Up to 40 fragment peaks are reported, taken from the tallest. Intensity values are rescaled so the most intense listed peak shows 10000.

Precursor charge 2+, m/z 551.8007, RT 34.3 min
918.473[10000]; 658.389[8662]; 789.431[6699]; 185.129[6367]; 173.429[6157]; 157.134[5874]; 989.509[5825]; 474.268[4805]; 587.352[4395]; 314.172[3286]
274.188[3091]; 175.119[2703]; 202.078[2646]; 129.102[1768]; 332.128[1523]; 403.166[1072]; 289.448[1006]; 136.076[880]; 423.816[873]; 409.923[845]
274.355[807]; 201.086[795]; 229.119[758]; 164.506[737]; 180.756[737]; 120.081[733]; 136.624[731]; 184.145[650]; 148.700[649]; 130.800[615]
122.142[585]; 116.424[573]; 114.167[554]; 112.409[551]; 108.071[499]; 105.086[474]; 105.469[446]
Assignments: 175.119 y1 +R, 274.188 y2 +V, 474.268 y4 +AE, 587.352 y5 +L, 658.389 y6 +A, 789.431 y7 +M, 918.473 y8 +E, 989.509 y9 +A, 185.129 b2 +IA, 314.172 b3 +E, 157.134 a2, 201.086 internal AE, 229.119 internal EV, 332.128 internal AEM, 403.166 internal AEMA
Plausible peptides:
- IAEMALAEVR - almost certain, 99%
Modified residues: none
Monoisotopic mass: 1101.5852 Da
Precursor mass error: +1.5 ppm
Matched intensity: 74%
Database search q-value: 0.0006
Protein's organism: Salmo salar
Residues the ladder does not order: A7-E8

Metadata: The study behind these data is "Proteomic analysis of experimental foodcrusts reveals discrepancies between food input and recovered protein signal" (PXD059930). Protein digestion was performed with trypsin. Instrument: Orbitrap Fusion (fragmentation by HCD).